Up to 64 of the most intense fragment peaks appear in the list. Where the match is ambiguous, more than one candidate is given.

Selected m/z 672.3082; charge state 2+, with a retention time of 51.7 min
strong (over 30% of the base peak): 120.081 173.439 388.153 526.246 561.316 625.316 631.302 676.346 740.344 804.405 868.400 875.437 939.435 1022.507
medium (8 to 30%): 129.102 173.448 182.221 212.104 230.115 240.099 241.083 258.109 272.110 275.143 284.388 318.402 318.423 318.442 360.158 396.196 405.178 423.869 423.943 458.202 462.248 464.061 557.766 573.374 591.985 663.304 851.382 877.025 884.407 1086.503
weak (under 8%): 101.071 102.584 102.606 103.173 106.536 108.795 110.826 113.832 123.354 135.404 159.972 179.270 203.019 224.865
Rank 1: QEFAQDVGRM[Oxidation]F
Reliability: 99%
Elemental formula: C58H86N16O19S; Calculated monoisotopic mass: 1342.5976 Da; Mass error: +3.2 ppm; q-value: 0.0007; Protein's organism: Homo sapiens; Measured neutral mass: 1342.602 Da; Residues the ladder does not order: Q1-E2, G8-F11
Annotated peaks:
526.25	y4
625.32	y5 +V
740.34	y6 +D
868.40	y7 +Q
939.44	y8 +A
1086.50	y9 +F
258.11	b2 +QE
405.18	b3 +F
462.25	y4-CH4SO
561.32	y5-CH4SO
676.35	y6-CH4SO
804.41	y7-CH4SO
875.44	y8-CH4SO
1022.51	y9-CH4SO
240.10	b2-H2O
241.08	b2-NH3
388.15	b3-NH3
458.20	b4-H2O
101.07	a1
230.12	a2
663.30	precursor-H2O 2+
120.08	immonium F

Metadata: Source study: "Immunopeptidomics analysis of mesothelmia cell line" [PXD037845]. The sample under study is from Homo sapiens. The analysis was done without digesting the sample with a protease. Instrument | Orbitrap Fusion.